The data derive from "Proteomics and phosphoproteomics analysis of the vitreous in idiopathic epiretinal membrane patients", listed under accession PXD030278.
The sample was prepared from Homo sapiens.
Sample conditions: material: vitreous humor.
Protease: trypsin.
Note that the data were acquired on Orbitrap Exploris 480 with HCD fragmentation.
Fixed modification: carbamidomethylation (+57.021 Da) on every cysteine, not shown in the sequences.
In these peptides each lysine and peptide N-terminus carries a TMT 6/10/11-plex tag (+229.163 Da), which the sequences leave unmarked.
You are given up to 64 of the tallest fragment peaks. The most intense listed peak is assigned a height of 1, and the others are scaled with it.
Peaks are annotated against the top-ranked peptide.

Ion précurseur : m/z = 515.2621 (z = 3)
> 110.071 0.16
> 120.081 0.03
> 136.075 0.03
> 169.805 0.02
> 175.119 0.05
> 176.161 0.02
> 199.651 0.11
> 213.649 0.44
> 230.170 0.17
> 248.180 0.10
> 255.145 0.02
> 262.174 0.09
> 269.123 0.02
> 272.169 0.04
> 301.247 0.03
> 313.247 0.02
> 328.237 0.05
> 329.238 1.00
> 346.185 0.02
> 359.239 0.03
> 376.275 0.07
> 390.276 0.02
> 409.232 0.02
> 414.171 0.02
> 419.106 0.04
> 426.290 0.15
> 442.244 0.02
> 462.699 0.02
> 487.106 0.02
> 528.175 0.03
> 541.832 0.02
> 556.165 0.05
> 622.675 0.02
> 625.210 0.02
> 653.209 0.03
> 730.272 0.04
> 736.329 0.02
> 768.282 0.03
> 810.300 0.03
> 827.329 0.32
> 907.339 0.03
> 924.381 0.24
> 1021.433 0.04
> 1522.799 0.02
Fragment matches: none
Best match: no reliable match